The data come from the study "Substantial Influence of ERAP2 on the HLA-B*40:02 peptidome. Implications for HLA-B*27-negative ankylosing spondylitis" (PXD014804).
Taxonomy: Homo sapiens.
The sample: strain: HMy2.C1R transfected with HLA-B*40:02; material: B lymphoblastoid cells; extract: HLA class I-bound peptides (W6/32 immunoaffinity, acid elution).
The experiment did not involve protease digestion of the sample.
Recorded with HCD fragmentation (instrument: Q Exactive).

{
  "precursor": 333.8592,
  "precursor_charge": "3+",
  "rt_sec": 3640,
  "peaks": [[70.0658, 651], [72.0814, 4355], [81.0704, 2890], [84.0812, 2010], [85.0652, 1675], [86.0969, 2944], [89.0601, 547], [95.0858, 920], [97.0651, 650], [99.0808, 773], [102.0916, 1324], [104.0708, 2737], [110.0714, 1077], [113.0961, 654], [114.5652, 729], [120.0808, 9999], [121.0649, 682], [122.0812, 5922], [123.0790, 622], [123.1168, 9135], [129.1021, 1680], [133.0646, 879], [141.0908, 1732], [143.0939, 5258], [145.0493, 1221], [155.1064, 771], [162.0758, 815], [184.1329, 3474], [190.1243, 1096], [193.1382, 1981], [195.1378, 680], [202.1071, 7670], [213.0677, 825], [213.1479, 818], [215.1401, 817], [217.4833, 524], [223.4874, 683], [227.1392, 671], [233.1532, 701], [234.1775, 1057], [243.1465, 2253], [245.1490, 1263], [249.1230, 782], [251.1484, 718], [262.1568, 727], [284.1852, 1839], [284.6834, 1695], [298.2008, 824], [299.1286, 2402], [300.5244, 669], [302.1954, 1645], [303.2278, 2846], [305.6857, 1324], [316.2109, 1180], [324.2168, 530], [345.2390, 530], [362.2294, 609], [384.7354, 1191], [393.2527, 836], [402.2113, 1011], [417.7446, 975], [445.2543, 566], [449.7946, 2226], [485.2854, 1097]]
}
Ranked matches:
1. FEIHINKV [highly likely]
Monoisotopic mass: 998.5549 Da
Mass error: +0.9 ppm
Matched intensity: 21%
Backbone bonds with an ion: 2 of 7
From protein: Protein fantom (RPGRIP1L, Q68CZ1)
Location: 607-614
Precursor neutral mass: 998.556 Da
Peak identities: Imm-V = 72.0814; Imm-K-NH3 = 84.0812; Imm-L/I = 86.0969; Imm-H = 110.0714; Imm-F = 120.0808; a2 = 249.1230; y5^2 = 305.6857; y6^2 = 362.2294; y7-H2O^2 = 417.7446